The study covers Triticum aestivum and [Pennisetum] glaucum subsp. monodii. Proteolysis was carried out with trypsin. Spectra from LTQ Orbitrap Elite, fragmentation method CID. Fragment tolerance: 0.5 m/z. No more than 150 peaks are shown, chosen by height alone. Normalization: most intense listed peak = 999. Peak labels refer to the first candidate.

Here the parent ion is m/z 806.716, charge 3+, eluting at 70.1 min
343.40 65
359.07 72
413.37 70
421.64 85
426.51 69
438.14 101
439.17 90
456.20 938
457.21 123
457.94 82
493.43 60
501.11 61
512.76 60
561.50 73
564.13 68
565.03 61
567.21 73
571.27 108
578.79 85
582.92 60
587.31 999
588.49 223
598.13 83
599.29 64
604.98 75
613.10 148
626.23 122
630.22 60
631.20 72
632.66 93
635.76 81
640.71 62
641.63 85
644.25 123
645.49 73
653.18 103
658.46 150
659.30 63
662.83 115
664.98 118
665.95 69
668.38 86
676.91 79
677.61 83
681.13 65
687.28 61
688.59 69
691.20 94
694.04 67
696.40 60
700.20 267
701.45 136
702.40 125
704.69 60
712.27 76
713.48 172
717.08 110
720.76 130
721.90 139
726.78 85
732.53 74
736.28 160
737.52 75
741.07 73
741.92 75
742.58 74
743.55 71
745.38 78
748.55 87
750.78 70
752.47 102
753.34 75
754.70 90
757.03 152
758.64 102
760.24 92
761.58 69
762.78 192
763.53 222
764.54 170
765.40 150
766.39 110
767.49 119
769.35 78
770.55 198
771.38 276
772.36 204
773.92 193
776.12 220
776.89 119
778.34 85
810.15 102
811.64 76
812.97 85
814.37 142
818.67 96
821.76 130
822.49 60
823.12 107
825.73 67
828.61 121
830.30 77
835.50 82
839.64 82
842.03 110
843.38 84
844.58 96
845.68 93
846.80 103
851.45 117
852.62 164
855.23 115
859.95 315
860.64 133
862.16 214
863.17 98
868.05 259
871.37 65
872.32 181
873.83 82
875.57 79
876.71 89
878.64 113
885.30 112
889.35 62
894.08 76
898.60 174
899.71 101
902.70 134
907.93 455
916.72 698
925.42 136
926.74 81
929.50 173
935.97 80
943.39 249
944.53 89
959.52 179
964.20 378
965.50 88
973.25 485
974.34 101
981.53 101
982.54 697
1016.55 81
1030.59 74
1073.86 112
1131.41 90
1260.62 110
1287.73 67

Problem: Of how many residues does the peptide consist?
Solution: The peptide is 22 residues long.

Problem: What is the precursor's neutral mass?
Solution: The m/z less the proton mass (1.00728), all multiplied by 3, is 2417.126 Da.

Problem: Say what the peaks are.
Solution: 359.07 = y3 +SPR, 587.31 = y5 +MP, 700.20 = y6 +I, 814.37 = y7 +N, 929.50 = y8 +D, 1016.55 = y9 +S, 1131.41 = y10 +D, 1260.62 = y11 +E, 773.92 = y14²⁺ +ASQ, 571.27 = b5, 771.38 = b7 +SL, 872.32 = b8 +T, 943.39 = b9 +A, 1287.73 = b12 +SQE, 644.25 = b12²⁺, 745.38 = b14²⁺ +DS, 859.95 = b16²⁺ +DN, 916.72 = b17²⁺ +I, 925.42 = b9-H2O, 456.20 = y4 or b4, 588.49 = y5 iso1, 944.53 = b9 iso1

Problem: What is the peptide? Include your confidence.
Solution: LGREDSLTASQEDSDNIMPSPR, 99%

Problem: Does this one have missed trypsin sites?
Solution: Total missed: 1 (after R3).

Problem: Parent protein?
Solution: Peroxidase (LOC123121797, A0A3B6MSV6, Triticum aestivum), residues 147 to 168 (shared; other genes: 3).

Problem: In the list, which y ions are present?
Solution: y3, y5, y6, y7, y8, y9, y10, y11 and y14.